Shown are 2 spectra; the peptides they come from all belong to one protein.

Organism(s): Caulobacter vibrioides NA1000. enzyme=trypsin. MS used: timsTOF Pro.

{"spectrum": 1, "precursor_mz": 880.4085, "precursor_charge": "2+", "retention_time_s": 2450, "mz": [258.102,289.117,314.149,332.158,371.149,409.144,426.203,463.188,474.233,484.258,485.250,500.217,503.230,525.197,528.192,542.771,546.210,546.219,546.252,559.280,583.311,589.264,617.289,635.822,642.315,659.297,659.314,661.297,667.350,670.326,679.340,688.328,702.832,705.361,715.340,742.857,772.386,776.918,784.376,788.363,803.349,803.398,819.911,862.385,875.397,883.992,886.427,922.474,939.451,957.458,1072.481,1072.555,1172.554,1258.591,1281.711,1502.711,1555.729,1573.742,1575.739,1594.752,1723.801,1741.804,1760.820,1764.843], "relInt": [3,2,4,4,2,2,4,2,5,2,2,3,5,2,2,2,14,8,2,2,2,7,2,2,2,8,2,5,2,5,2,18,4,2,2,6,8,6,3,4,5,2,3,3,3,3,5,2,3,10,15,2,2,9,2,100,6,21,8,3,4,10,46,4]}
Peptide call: GEAPFSVDANLLHSSSE
P(correct): 99%
Other contenders: nothing close
Fragment annotation:
  314.149 internal PFS-H2O
  332.158 internal PFS
  546.219 y5
  546.252 internal PFSVD
  589.264 b6
  617.289 internal PFSVDA
  659.297 y6
  670.326 b7-H2O
  688.328 b7
  742.857 y14-H2O(2+)
  772.386 y7
  803.349 b8
  886.427 y8
  939.451 y9-H2O
  957.458 y9
  1072.481 y10
  1258.591 y12
  1502.711 y14
  1555.729 y15-H2O
  1573.742 y15
  1594.752 b16-H2O

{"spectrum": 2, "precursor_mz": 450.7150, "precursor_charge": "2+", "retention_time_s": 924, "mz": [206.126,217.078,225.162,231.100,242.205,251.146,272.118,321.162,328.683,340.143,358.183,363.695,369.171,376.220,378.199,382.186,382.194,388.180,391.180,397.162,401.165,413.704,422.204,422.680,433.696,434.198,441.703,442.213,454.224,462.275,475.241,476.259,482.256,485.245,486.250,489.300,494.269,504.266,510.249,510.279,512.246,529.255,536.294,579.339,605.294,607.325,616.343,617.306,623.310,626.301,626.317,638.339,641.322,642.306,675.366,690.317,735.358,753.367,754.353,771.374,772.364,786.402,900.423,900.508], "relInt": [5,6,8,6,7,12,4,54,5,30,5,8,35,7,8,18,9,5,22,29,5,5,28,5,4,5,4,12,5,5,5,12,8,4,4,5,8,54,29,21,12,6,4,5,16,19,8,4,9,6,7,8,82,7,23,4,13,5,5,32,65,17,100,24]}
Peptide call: GAMHLKDE
P(correct): 99%
Other contenders: nothing close
Fragment annotation:
  321.162 y5(2+)
  340.143 internal AMH
  369.171 a4
  382.186 internal MHL
  391.180 y3
  397.162 b4
  422.204 y7(2+)
  441.703 p-H2O(2+)
  482.256 a5
  486.250 y4-H2O
  494.269 internal HLKD
  504.266 y4
  510.249 b5
  623.310 y5-H2O
  638.339 b6
  641.322 y5
  735.358 b7-H2O
  753.367 b7
  754.353 y6-H2O
  772.364 y6
  900.423 p

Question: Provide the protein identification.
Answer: Argininosuccinate synthase (argG, B8GXL9).

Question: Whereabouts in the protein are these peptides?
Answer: GEAPFSVDANLLHSSSE (178-194), GAMHLKDE (303-310).

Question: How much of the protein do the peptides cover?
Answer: 25/408 residues (6%).